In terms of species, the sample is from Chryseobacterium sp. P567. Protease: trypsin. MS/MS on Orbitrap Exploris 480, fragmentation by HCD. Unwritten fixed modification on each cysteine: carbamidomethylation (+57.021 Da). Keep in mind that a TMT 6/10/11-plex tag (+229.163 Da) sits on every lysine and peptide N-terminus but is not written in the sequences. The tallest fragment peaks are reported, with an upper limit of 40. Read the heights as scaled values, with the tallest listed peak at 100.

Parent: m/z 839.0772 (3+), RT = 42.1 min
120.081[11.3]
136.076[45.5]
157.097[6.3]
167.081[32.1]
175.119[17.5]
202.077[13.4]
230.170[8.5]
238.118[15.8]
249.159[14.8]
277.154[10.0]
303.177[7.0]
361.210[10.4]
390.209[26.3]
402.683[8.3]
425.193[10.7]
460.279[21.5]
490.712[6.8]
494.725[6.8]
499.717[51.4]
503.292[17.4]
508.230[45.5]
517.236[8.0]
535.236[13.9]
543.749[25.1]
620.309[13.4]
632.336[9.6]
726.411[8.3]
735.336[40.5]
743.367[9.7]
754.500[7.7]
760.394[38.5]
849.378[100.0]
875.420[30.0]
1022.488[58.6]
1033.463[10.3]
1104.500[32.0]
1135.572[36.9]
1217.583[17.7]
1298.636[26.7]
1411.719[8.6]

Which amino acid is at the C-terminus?
It is arginine (R).

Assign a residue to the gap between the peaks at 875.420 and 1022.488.
Spacing 147.068 -> phenylalanine (F), residue mass 147.068.

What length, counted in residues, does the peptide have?
Peptide length = 19 residues.

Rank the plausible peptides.
MVCDNPSALYLFDQELSQR
Probability: 0.99
Alternative assignments: -

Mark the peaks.
immonium F	120.08
immonium Y	136.08
y1	175.12
whole tag	230.17
internal-LY-CO	249.16
internal-LY	277.15
y2	303.18
b1	361.21
y3	390.21
b2	460.28
y4	503.29
b3	620.31
y5	632.34
b4	735.34
y6-NH3	743.37
y6	760.39
b5	849.38
y7	875.42
y8	1022.49
b7	1033.46
b8	1104.50
y9	1135.57
b9	1217.58
y10	1298.64
y11	1411.72

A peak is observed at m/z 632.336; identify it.
Peak at m/z 632.336, assigned y5: the last 5 residues (ELSQR), charge 1+.

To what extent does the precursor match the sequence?
By calculation the m/z is 839.0768, which means an error of +0.5 ppm.

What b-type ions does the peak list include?
b1, b2, b3, b4, b5, b7, b8 and b9.